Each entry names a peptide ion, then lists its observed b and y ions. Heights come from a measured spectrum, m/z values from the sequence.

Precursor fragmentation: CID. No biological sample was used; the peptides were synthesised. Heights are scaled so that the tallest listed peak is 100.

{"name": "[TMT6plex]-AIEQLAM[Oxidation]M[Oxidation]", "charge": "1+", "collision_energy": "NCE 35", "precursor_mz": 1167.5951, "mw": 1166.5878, "productMz": [414.291, 497.210, 543.334, 625.268, 671.393, 754.311, 784.477, 855.514, 867.395, 1002.549], "rel": [8, 1, 25, 2, 46, 1, 78, 100, 4, 69], "annotation": ["b2", "y4", "b3", "y5", "b4", "y6", "b5", "b6", "y7", "b7"]}

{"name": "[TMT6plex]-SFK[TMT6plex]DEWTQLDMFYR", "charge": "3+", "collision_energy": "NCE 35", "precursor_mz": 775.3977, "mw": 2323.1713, "productMz": [317.202, 338.182, 411.268, 464.271, 468.781, 485.251, 533.303, 616.291, 626.342, 676.866, 694.819, 731.318, 740.895, 752.332, 797.438, 844.402, 854.951, 920.471, 930.961, 936.555, 972.461, 994.005, 1004.495, 1065.598, 1073.508, 1075.537, 1259.588, 1388.630, 1503.657], "rel": [2, 1, 3, 1, 60, 2, 22, 48, 13, 7, 2, 9, 12, 2, 6, 7, 100, 14, 4, 5, 6, 8, 5, 2, 8, 17, 7, 11, 1], "annotation": ["b1", "y2", "b3^2", "b2", "b4^2", "y3", "b5^2", "y4", "b6^2", "b7^2", "y10^2", "y5", "b8^2", "y11^2", "b9^2", "y6", "b10^2", "b11^2", "y12^2", "b4", "y7", "b12^2", "y13^2", "b5", "y8", "b13^2", "y9", "y10", "y11"]}

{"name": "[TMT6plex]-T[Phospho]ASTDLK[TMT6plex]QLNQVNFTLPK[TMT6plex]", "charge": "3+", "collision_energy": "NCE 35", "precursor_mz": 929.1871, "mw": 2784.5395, "productMz": [344.234, 376.276, 411.184, 417.768, 473.328, 474.789, 482.221, 524.324, 569.253, 586.413, 588.353, 628.339, 645.374, 670.301, 687.460, 692.368, 701.916, 748.910, 765.946, 785.328, 805.931, 834.529, 869.961, 898.412, 919.495, 944.575, 948.572, 976.516, 1001.117, 1047.640, 1050.051, 1058.630, 1100.574, 1109.154, 1152.670, 1157.116, 1175.699, 1188.189, 1205.643, 1255.670, 1289.741, 1383.729, 1402.826, 1496.813, 1530.884], "rel": [2, 18, 7, 2, 74, 3, 3, 1, 2, 16, 7, 9, 1, 3, 31, 9, 6, 12, 7, 19, 16, 100, 27, 25, 18, 10, 29, 14, 68, 14, 13, 10, 14, 11, 12, 19, 9, 40, 1, 4, 8, 3, 5, 2, 2], "annotation": ["y4^2", "y1", "b1", "y5^2", "y2", "y6^2", "b2", "y7^2", "b3", "y3", "y8^2", "b7^2", "y9^2", "b4", "y4", "b8^2", "y10^2", "b9^2", "y11^2", "b5", "b10^2", "y5", "b11^2", "b6", "b12^2", "y12^2", "y6", "b13^2", "y13^2", "y7", "b14^2", "y14^2", "b15^2", "y15^2", "y16^2", "b16^2", "y8", "y17^2", "b17^2", "b7", "y9", "b8", "y10", "b9", "y11"]}

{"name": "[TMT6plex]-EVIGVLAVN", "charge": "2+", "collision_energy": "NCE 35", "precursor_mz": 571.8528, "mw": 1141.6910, "productMz": [232.129, 303.166, 416.250, 458.281, 515.319, 727.455, 840.539, 911.576, 1010.645], "rel": [20, 10, 40, 50, 20, 80, 40, 100, 20], "annotation": ["y2", "y3", "y4", "b2", "y5", "b5", "b6", "b7", "b8"]}

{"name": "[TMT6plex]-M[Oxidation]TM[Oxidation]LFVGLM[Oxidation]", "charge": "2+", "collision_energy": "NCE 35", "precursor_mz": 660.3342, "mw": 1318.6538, "productMz": [279.137, 336.159, 435.227, 478.253, 582.296, 625.289, 695.380, 738.373, 885.441, 984.510, 1041.531, 1154.615], "rel": [10, 40, 28, 2, 12, 4, 2, 9, 38, 100, 23, 41], "annotation": ["y2", "y3", "y4", "b2", "y5", "b3", "y6", "b4", "b5", "b6", "b7", "b8"]}

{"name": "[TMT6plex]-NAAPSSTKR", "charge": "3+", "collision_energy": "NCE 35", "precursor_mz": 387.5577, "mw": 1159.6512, "productMz": [175.119, 202.634, 246.150, 289.666, 303.214, 338.193, 344.213, 404.262, 415.250, 486.287, 491.294, 493.777, 578.326, 670.372, 675.378], "rel": [7, 1, 4, 1, 2, 100, 7, 6, 57, 71, 12, 3, 13, 2, 36], "annotation": ["y1", "y3^2", "y4^2", "y5^2", "y2", "y6^2", "b1", "y3", "b2", "b3", "y4", "b8^2", "y5", "b5", "y6"]}

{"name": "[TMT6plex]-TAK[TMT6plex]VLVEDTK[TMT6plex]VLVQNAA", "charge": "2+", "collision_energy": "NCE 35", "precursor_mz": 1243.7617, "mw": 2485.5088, "productMz": [586.864, 657.905, 714.414, 758.433, 759.513, 858.581, 887.058, 936.592, 971.665, 993.134, 1043.138, 1070.734, 1071.672, 1078.656, 1106.698, 1163.719, 1172.720, 1199.776, 1287.747, 1314.803, 1415.851, 1416.790, 1515.858, 1628.942, 1728.010, 1773.109, 1872.177, 1985.261], "rel": [1, 4, 2, 2, 16, 18, 31, 67, 24, 99, 100, 21, 12, 4, 60, 76, 40, 92, 8, 56, 4, 11, 5, 6, 4, 2, 5, 2], "annotation": ["y9^2", "b8^2", "y7", "y12^2", "b3", "b4", "b10^2", "b11^2", "b5", "b12^2", "y15^2", "b6", "y8", "y16^2", "b14^2", "b15^2", "y9", "b7", "y10", "b8", "b9", "y11", "y12", "y13", "y14", "b10", "b11", "b12"]}

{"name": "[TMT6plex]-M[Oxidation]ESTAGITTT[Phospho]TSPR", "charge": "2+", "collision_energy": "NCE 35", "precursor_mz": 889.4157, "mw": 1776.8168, "productMz": [272.172, 359.204, 377.206, 460.251, 478.726, 506.248, 507.237, 593.280, 636.795, 641.265, 694.328, 701.317, 742.313, 765.365, 822.386, 843.361, 935.471, 956.445, 1013.466, 1036.518, 1084.503, 1137.566, 1185.551, 1272.583, 1401.626, 1419.628, 1506.660, 1603.712], "rel": [22, 28, 15, 100, 2, 17, 5, 8, 3, 5, 8, 15, 8, 26, 52, 35, 33, 4, 16, 11, 6, 6, 2, 11, 5, 2, 4, 3], "annotation": ["y2", "y3", "b1", "y4", "y8^2", "b2", "y9^2", "b3", "y12^2", "y5", "b4", "y13^2", "y6", "b5", "b6", "y7", "b7", "y8", "y9", "b8", "y10", "b9", "y11", "y12", "y13", "b11", "b12", "b13"]}

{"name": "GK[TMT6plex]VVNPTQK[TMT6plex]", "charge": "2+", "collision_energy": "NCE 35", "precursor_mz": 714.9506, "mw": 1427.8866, "productMz": [364.237, 376.276, 408.742, 412.763, 415.287, 458.277, 463.287, 504.334, 514.355, 527.316, 605.382, 613.423, 686.440, 702.435, 727.466, 816.478, 824.519, 915.546, 925.567, 1014.615, 1053.625], "rel": [1, 41, 1, 1, 33, 2, 6, 25, 49, 6, 9, 51, 15, 100, 78, 64, 4, 40, 6, 24, 27], "annotation": ["b5^2", "y1", "y5^2", "b6^2", "b2", "y6^2", "b7^2", "y2", "b3", "b8^2", "y3", "b4", "y8^2", "y4", "b5", "y5", "b6", "y6", "b7", "y7", "b8"]}

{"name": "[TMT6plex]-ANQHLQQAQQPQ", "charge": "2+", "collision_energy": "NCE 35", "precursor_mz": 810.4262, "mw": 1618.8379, "productMz": [244.129, 372.188, 415.250, 525.288, 543.309, 560.807, 571.283, 624.836, 680.368, 688.865, 699.342, 737.392, 793.452, 921.510, 940.485, 1049.569, 1077.544, 1120.606, 1248.665, 1376.723], "rel": [3, 2, 2, 4, 3, 8, 1, 19, 12, 100, 3, 8, 34, 10, 2, 7, 3, 6, 9, 20], "annotation": ["y2", "y3", "b2", "b7^2", "b3", "b8^2", "y5", "b9^2", "b4", "b10^2", "y6", "b11^2", "b5", "b6", "y8", "b7", "y9", "b8", "b9", "b10"]}

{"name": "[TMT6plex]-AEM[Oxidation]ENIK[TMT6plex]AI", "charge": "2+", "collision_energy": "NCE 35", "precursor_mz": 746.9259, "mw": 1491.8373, "productMz": [430.250, 560.397, 645.860, 681.379, 706.328, 787.524], "rel": [25, 25, 100, 50, 50, 25], "annotation": ["b2", "y3", "b7^2", "b8^2", "b4", "y5"]}

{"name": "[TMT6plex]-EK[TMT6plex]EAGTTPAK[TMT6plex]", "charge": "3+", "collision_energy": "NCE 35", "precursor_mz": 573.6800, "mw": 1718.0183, "productMz": [188.642, 272.686, 358.739, 359.213, 376.276, 402.245, 423.260, 437.763, 447.313, 458.779, 487.290, 502.285, 537.813, 544.366, 588.337, 636.864, 645.413, 672.382, 680.914, 716.471, 746.461, 803.482, 845.513, 874.520, 916.550, 973.572, 1074.620, 1175.667, 1343.757], "rel": [2, 7, 7, 6, 31, 3, 25, 1, 26, 28, 19, 7, 42, 100, 53, 2, 13, 11, 24, 2, 12, 15, 3, 10, 4, 7, 3, 6, 1], "annotation": ["y1^2", "y3^2", "b2^2", "b1", "y1", "y6^2", "b3^2", "y7^2", "y2", "b4^2", "b5^2", "y8^2", "b6^2", "y3", "b7^2", "b8^2", "y4", "b9^2", "y9^2", "b2", "y5", "y6", "b3", "y7", "b4", "b5", "b6", "b7", "b9"]}